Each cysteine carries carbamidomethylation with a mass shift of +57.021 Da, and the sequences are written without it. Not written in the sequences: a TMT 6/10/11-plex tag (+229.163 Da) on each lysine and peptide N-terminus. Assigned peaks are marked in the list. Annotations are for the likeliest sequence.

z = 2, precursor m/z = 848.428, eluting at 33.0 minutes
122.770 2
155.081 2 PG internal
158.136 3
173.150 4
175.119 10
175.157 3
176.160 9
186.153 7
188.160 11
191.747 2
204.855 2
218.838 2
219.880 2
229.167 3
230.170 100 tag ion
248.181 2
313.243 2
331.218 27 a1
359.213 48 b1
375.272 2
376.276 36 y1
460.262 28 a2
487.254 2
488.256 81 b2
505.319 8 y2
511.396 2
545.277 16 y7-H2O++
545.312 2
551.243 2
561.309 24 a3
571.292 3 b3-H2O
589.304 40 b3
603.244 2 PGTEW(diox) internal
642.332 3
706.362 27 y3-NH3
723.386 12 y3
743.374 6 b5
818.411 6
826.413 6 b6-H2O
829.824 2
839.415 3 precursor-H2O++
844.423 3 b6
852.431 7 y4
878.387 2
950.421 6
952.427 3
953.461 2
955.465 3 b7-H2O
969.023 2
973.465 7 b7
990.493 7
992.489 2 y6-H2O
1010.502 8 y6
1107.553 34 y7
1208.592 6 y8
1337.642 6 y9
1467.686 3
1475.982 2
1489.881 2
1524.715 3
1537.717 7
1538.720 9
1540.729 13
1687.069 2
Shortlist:
1. EETPGTEW(diox)EK (confidence 90%)
Elemental formula: C68[13C]8H116N14[15N]2O27; Share of listed intensity explained: 79%; Backbone bonds with an ion: 9 of 9; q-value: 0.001; Protein: Clathrin light chain B (Cltb, Q6IRU5); Location: 185-194; Species: Mus musculus; Neutral mass: 1694.841 Da; Residues whose order the peaks leave open: none

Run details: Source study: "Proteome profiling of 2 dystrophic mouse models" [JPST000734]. The analysed material came from Mus musculus. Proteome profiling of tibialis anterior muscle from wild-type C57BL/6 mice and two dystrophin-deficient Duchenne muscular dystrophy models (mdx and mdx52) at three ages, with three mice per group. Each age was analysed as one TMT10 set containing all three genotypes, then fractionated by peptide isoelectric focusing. The protease here was trypsin. MS/MS on Q Exactive, fragmentation by HCD.